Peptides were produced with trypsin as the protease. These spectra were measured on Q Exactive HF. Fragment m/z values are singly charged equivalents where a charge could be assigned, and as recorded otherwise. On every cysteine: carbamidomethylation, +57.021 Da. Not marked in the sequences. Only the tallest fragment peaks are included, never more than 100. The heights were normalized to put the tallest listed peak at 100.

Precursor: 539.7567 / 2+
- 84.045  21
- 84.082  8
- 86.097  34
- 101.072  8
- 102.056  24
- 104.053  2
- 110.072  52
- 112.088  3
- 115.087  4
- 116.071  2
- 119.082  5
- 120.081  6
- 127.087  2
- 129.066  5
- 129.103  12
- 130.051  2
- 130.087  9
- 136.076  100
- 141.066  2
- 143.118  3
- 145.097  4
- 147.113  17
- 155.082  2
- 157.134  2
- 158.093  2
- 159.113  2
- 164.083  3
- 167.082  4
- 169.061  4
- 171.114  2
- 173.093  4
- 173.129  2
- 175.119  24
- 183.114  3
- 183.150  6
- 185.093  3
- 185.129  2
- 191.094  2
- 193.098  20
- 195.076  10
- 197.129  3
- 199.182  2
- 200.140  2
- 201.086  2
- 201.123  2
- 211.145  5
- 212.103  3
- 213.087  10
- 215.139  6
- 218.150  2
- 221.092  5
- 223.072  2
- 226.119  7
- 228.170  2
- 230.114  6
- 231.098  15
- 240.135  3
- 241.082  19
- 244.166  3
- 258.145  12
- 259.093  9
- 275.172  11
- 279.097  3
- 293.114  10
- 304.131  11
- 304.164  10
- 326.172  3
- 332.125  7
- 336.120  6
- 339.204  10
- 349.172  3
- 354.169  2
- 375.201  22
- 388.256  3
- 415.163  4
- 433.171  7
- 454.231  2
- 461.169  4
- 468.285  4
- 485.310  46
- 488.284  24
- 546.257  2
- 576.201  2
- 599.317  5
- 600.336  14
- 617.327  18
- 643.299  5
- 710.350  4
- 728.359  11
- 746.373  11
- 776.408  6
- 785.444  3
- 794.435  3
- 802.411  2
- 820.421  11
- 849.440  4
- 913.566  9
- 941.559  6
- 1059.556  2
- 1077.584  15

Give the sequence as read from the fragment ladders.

Precursor m/z 539.7567 at 2+ works out to 1077.499 Da neutral mass.

y ladder from the C-terminus, baseline water + proton = 19.018:
y1 147.113: +128.095 = K
y2 275.172: +128.059 = Q
y3 388.256: +113.084 = L/I
y4 485.310: +97.054 = P
y5 600.336: +115.026 = D
y7 820.421: +220.085 = maybe G + Y; order not shown
Last y ion to MH+: 258.09 = a gap consistent with E + E

So far the sequence reads [258.09 Da][220.085 Da]DPLQK, with masses in place of the unread parts. Each L may be isoleucine.

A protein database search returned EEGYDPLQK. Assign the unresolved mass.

258.09: EE, 258.085 by calculation
220.085: GY, 220.085 by calculation
Peptide mass: 1077.498 Da (calculated).

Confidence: very strong, 99%
Peaks accounted for: 136.076 (imm(Y)) | 485.310 (y4) | 86.097 (imm(L/I)) | 102.056 (a1) | 84.045 (imm(E-18)) | 193.098 (internal-GY-28) | 241.082 (b2-18) | 147.113 (y1) | 231.098 (a2) | 600.336 (y5) | 258.145 (y2-17) | 129.103 (y1-18) | 820.421 (y7) | 275.172 (y2) | 746.373 (y6-17) | 213.087 (internal-DP) | 339.204 (internal-PLQ) | 259.093 (b2) | 130.087 (y1-17) | 84.082 (imm(K-17)) | 101.072 (imm(Q)) | 433.171 (internal-GYDP) | 183.150 (internal-PL-28) | 336.120 (internal-GYD) | 221.092 (internal-GY) | 211.145 (internal-PL) | 468.285 (y4-17) | 461.169 (b4-18) | 279.097 (internal-YD) | 388.256 (y3) | 185.093 (internal-DP-28) | 326.172 (internal-DPL) | 802.411 (y7-18) | 454.231 (internal-DPLQ) | 576.201 (b5-18)